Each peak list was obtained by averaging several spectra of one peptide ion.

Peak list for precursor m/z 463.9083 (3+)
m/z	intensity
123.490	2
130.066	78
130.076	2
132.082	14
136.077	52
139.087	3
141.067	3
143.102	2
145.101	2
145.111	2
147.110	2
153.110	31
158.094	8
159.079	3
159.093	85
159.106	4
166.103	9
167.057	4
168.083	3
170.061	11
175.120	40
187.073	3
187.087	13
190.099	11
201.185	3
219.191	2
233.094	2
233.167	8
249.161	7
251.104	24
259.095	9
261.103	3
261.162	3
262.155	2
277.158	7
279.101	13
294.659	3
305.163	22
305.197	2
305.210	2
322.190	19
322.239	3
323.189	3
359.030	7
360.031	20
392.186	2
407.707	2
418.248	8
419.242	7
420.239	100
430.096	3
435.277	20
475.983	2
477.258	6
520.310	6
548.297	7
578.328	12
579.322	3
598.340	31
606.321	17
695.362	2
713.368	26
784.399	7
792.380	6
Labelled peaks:
* 175.120 = y_1 +R
* 322.190 = y_2 +F
* 435.277 = y_3 +L
* 598.340 = y_4 +Y
* 713.368 = y_5 +D
* 784.399 = y_6 +A
* 420.239 = b_1 +[+304.2054]-D
* 606.321 = b_2 +W
* 792.380 = b_4 +AD
* 158.094 = y_1-NH3
* 305.163 = y_2-NH3
* 418.248 = y_3-NH3
* 695.362 = y_5-H2O
* 578.328 = a_2
* 159.079 = int(AD-CO)
* 187.073 = int(AD)
* 233.167 = int(LF-CO)
* 249.161 = int(YL-CO)
* 251.104 = int(DY-CO)
* 261.162 = int(LF)
* 277.158 = int(YL)
* 279.101 = int(DY)
* 392.186 = int(DYL)
* 136.077 = Y immonium
* 159.093 = W immonium
* 305.210 = whole tag
* 323.189 = y_2 isotope
* 579.322 = a_2 isotope
Best match: [+304.2054]-DWADYLFR
Probability: 99%

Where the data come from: The biological material was derived from Escherichia coli. Ion dissociation was performed by HCD.